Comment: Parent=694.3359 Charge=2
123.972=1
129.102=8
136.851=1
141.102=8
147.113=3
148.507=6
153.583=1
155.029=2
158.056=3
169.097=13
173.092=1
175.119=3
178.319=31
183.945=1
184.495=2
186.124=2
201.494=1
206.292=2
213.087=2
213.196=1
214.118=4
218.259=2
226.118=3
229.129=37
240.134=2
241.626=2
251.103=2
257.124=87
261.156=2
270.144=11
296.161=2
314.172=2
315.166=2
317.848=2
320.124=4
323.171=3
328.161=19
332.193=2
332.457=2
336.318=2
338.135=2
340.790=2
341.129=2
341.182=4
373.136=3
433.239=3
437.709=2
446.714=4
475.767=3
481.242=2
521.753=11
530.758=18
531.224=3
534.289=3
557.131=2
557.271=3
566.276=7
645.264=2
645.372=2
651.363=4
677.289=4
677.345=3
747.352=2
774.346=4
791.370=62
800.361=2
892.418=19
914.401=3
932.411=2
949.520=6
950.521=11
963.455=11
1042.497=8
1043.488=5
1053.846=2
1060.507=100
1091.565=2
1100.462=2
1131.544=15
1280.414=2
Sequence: [+43.0058]-GGVAPATPC[+57.0215]TTANK, probable
Molecular formula: C56H94N18O21S; Theoretical neutral mass: 1386.6562 Da; Precursor error: +0.8 ppm; Matched intensity: 77%; Neutral mass: 1386.657 Da; Order not fixed by the main ion series: G1-G2, P8-C9
Ions assigned:
1060.507: y10
257.124: b3
791.370: y7
229.129: a3
328.161: b4
892.418: y8
530.758: y10++
1131.544: y11
169.097: int. AP
270.144: int. PAT
963.455: y9
521.753: y10-H2O++
141.102: int. AP-CO
1042.497: y10-H2O
129.102: y1-H2O
566.276: y11++
1043.488: y10-NH3
446.714: y8++
774.346: y7-NH3
341.182: int. APAT
677.289: y6-NH3
534.289: y5
158.056: b2
433.239: y4
147.113: y1
557.271: y11-H2O++
531.224: int. PC[+57.0215]TTA
240.134: int. APA
645.264: int. PC[+57.0215]TTAN
332.193: y3
261.156: y2
315.166: y3-NH3
437.709: y8-H2O++
173.092: int. AT

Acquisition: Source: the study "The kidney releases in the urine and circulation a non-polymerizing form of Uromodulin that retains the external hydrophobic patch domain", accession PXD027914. Recorded for this sample: organism: Homo sapiens; method: Orbitrap Fusion Lumos, trypsin digest, EThcD. enzyme=trypsin. Fragmented using HCD.